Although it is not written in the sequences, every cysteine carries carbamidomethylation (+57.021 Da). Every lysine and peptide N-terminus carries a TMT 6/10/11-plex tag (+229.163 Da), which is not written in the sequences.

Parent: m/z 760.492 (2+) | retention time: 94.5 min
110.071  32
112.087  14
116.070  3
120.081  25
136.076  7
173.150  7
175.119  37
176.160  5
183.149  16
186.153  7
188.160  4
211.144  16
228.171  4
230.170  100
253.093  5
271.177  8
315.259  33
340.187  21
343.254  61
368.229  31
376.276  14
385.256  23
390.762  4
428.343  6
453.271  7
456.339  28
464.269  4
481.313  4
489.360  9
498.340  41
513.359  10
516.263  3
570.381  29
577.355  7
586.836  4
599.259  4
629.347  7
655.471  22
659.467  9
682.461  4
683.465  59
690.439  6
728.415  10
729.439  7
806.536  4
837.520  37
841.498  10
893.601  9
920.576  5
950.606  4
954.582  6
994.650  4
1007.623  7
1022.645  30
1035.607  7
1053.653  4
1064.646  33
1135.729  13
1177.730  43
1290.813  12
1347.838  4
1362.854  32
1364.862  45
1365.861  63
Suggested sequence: LLGGIPLEIPLR, 0.99
Modified residues: only the fixed ones; Bond coverage: 9 of 11; Source protein: Iron-sulfur cluster carrier protein (Synpcc7942_1105, Q31P84)
Peak labels:
175.12 → y1
385.26 → y3
498.34 → y4
837.52 → y7
950.61 → y8
1007.62 → y9
1064.65 → y10
1177.73 → y11
343.25 → b1
456.34 → b2
513.36 → b3
570.38 → b4
683.47 → b5
893.60 → b7
1022.65 → b8
1135.73 → b9
271.18 → y2-NH3
368.23 → y3-NH3
481.31 → y4-NH3
315.26 → a1
428.34 → a2
655.47 → a5
994.65 → a8
183.15 → int(IP-CO)
211.14 → int(IP)
340.19 → int(PLE)
453.27 → int(IPLE)
112.09 → imm R-NH3
230.17 → cleaved tag

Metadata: The sample was obtained from Synechococcus elongatus PCC 7942 = FACHB-805. Conditions of this sample: strain: PCC 7942; time: dusk; extract: insoluble pellet fraction. The proteins underwent trypsin digestion. The measurements used Orbitrap Fusion Lumos as the mass spectrometer and HCD for fragmentation.